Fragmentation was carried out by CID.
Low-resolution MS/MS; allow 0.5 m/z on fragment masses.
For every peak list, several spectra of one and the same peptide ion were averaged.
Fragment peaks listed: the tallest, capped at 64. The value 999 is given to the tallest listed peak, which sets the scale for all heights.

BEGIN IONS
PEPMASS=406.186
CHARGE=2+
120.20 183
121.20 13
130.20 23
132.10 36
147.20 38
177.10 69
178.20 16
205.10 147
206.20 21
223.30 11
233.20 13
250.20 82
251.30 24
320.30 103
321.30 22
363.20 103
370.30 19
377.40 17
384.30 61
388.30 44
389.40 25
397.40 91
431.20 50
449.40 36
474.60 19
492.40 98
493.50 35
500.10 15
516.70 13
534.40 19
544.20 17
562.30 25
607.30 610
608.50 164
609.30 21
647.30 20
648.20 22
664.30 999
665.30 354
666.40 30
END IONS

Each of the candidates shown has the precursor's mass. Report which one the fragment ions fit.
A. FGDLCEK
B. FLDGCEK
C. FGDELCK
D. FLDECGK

C, peptide FGDELCK. Matched ions (b and y): 7 for A, 3 for B, 10 for C and 4 for D.

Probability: 0.99
Peak identities: {"y1": 147.20, "y2": 250.20, "y3": 363.20, "y4": 492.40, "y5": 607.30, "y6": 664.30, "b2": 205.10, "b3": 320.30, "b5": 562.30, "y1-NH3": 130.20, "b4-H2O": 431.20, "a2": 177.10, "parent-H2O^2": 397.40, "y4 M+1": 493.50}